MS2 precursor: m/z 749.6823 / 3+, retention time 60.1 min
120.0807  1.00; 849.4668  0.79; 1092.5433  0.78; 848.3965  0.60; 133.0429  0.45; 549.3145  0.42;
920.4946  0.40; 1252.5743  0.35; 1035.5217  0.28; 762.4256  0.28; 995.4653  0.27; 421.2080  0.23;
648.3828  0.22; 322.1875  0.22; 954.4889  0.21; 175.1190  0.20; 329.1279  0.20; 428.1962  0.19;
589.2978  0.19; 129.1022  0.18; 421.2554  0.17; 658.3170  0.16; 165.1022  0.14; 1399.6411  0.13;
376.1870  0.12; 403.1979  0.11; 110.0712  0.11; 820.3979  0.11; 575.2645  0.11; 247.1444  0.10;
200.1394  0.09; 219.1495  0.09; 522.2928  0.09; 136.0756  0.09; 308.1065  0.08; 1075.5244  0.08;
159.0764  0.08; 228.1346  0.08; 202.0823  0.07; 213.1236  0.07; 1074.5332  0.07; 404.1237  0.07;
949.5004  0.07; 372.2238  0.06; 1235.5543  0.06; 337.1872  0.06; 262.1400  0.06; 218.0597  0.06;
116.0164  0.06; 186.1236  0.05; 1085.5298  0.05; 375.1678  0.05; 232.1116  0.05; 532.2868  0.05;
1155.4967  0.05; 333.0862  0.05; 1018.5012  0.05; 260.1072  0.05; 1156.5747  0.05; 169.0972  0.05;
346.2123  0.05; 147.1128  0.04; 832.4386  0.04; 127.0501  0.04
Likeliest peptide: KYEPAC(cam)VFC(cam)GN(deam)ASNVQVFR - 0.99
Chemical formula: C98H147N27O30S2
Calculated monoisotopic mass: 2246.0249 Da
Error: +0.1 ppm
Explained intensity: 77%
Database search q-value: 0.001
Neutral mass: 2246.025 Da
Stretches of unproven order: K1-E3, P4-A5, A12-S13
Fragment ions:
120.0807  immonium F
133.0429  immonium C(cam)
136.0756  immonium Y
159.0764  AS internal
169.0972  PA internal
175.1190  y1
200.1394  VQ-CO internal
202.0823  SN internal
218.0597  C(cam)G internal
219.1495  VF-CO internal
228.1346  VQ internal
232.1116  C(cam)V-CO internal
247.1444  VF internal
260.1072  C(cam)V internal
308.1065  FC(cam) internal
322.1875  y2
329.1279  PAC(cam) internal
333.0862  C(cam)GN(deam) internal
375.1678  b6++
403.1979  b3-H2O
404.1237  C(cam)GN(deam)A internal
421.2080  b3
421.2554  y3
428.1962  PAC(cam)V internal
532.2868  y4-NH3
549.3145  y4
575.2645  PAC(cam)VF internal
589.2978  b5
648.3828  y5
762.4256  y6
820.3979  a7
832.4386  y7-NH3
848.3965  b7
920.4946  y8
995.4653  b8
1018.5012  y9-NH3
1035.5217  y9
1074.5332  y10-H2O
1075.5244  y10-NH3
1092.5433  y10
1155.4967  b9
1235.5543  y11-NH3
1252.5743  y11
1399.6411  y12

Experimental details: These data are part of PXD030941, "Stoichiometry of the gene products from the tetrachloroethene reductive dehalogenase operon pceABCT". The biological source of the sample is Dehalobacter restrictus. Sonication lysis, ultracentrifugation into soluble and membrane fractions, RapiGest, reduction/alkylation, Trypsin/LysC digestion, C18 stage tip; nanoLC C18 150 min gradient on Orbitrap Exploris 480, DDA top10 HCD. The proteins underwent trypsin digestion. MS2 spectra: HCD, acquired on Orbitrap Exploris 480.